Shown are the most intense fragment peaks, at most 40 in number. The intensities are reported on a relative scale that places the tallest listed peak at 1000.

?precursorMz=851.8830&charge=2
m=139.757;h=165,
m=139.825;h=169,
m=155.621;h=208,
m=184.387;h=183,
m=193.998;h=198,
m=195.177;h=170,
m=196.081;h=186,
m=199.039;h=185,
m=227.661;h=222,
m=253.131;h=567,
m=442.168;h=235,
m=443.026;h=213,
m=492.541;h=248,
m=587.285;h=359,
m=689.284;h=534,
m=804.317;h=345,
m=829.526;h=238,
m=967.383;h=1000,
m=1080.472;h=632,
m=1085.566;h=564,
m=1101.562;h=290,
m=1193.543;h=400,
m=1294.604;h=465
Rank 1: SASYTLLYDYSDAPH
How sure: 0.99
Alternative assignments: none in contention
PTMs: none; Mass error: -0.5 ppm; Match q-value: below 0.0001
Annotated peaks: y2 at 253.131, y6 at 689.284, y7 at 804.317, y8 at 967.383, y9 at 1080.472, y10 at 1193.543, y11 at 1294.604

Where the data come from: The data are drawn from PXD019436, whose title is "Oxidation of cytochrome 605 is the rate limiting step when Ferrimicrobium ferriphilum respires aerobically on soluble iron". Species of origin: Ferrimicrobium acidiphilum DSM 19497. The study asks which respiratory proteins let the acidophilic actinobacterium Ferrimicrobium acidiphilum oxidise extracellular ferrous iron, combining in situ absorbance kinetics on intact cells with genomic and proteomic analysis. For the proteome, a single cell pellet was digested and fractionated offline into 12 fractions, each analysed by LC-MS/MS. Enzymatic digestion was performed using trypsin. Mass spectrometer Orbitrap Fusion, fragmentation HCD.